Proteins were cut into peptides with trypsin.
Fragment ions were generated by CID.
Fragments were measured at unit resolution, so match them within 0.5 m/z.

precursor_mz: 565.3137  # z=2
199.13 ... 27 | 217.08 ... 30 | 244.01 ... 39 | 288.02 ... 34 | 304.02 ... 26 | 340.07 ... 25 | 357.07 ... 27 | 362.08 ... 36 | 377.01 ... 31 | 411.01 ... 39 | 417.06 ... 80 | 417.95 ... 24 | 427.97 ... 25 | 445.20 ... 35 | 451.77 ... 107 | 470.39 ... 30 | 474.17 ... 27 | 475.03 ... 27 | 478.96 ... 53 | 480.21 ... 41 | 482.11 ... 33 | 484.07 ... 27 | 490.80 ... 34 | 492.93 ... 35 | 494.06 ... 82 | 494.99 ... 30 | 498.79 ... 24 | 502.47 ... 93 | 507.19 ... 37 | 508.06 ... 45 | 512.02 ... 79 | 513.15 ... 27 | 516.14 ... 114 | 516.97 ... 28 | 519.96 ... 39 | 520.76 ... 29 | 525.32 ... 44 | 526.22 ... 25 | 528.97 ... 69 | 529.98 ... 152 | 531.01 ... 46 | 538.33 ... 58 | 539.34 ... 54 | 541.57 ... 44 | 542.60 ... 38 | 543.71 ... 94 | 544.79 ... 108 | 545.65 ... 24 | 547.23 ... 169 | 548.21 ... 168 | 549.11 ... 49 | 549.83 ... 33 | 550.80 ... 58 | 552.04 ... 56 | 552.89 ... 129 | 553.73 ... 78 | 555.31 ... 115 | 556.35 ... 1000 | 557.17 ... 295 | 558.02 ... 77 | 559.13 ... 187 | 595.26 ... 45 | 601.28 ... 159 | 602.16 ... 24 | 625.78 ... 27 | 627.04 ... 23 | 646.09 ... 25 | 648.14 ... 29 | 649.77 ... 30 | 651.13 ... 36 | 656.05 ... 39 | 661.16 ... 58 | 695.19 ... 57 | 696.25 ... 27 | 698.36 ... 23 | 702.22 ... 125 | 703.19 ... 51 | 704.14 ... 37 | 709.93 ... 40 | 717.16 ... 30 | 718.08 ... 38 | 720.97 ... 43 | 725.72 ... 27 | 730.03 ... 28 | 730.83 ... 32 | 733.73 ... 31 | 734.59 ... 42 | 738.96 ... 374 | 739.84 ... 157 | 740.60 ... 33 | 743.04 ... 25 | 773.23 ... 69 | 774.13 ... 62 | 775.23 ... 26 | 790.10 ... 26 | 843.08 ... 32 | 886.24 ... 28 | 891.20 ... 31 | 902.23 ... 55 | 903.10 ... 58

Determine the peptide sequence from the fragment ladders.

Precursor at m/z 565.3137 and 2+, hence neutral mass 1128.613 Da.

y ladder as read from the C-terminus, with water plus a proton (19.018) as the base:
y2 288.02: +269.00 = a gap that could be L/I + R
y3 417.06: +129.04 = E
y4 529.98: +112.92 = L/I
y5 601.28: +71.30 = A
y6 702.22: +100.94 = T
y7 773.23: +71.01 = A
Final y -> MH+: 356.39 = an unassigned stretch

Beginning at a proton (1.007), read the b ions from the N-terminus:
b2 244.01: +243.00 = a gap that could be D + K/Q, or E + N, or G + W, or R + S
b3 357.07: +113.06 = L/I
b4 427.97: +70.90 = A

Partial sequence: [243.00 Da]LATALE[269.00 Da]. L is written for L/I.

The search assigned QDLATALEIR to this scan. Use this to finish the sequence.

The gap of 243.00 is QD, calculated 243.086.
The gap of 269.00 is IR, calculated 269.185.
Peptide mass: 1128.614 Da (calculated).

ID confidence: very strong, 98%
Fragment ions: 288.02 = y2 | 417.06 = y3 | 529.98 = y4 | 601.28 = y5 | 702.22 = y6 | 773.23 = y7 | 244.01 = b2 | 357.07 = b3 | 427.97 = b4 | 340.07 = b3-NH3 | 411.01 = b4-NH3 | 695.19 = b7-H2O | 556.35 = prec-H2O(2+) | 417.95 = y3 13C | 531.01 = y4 13C | 602.16 = y5 13C | 703.19 = y6 13C